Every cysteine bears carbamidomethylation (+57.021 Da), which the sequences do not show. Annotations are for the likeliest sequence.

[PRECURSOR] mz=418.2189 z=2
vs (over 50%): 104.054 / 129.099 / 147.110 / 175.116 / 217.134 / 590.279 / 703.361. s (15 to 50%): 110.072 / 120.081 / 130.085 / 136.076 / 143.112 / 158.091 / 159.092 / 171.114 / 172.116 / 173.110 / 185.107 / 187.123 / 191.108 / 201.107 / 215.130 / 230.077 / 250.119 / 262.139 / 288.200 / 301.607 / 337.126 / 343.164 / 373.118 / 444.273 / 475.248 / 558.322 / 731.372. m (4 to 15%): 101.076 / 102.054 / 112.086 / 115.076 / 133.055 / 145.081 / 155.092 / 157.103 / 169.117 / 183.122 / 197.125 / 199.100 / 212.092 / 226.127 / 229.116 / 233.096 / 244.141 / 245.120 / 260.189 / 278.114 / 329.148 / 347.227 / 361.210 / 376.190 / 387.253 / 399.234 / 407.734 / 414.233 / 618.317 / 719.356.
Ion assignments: 147.110 [y1], 347.227 [y3], 444.273 [y4], 558.322 [y5], 278.114 [b2], 130.085 [y1-NH3], 250.119 [a2], 136.076 [imm. Y]
Possible identities:
1. NYNPSLK: 0.45
Precursor neutral mass: 834.423 Da

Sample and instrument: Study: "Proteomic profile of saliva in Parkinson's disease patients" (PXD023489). This sample is of Homo sapiens origin. Experimental condition: material: saliva. Protease: trypsin. Instrument = Q Exactive.